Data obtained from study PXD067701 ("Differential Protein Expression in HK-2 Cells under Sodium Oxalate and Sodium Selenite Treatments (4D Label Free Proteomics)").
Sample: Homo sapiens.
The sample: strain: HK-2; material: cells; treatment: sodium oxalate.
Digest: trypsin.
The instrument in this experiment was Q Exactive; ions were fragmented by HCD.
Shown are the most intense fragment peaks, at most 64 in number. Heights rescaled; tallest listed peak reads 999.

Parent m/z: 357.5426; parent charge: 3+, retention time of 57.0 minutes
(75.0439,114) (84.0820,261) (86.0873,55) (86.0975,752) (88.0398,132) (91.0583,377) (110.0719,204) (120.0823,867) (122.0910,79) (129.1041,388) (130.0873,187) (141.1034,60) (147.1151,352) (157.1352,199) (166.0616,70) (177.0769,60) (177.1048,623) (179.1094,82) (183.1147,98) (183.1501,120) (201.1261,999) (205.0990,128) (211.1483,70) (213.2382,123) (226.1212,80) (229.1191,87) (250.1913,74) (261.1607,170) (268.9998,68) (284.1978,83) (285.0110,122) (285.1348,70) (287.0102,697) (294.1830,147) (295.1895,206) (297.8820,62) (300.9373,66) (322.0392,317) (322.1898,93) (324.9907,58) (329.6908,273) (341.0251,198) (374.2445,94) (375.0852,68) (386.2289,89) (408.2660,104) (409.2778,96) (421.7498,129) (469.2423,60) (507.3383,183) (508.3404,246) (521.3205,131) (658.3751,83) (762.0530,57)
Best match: DLALHFLNK 99%
Precursor mass error: +13.0 ppm
Intensity explained: 51%
Bond coverage: 7 of 8
Fragment assignments:
mz,ion
84.0820,imm. K-NH3
86.0975,imm. L/I
88.0398,a1
110.0719,imm. H
120.0823,imm. F
129.1041,y1-H2O
130.0873,y1-NH3
147.1151,y1
179.1094,y3-NH3(2+)
201.1261,a2
229.1191,b2
261.1607,y2
322.1898,internal ALH
329.6908,y5(2+)
374.2445,y3
386.2289,y6(2+)
421.7498,y7(2+)
521.3205,y4
658.3751,y5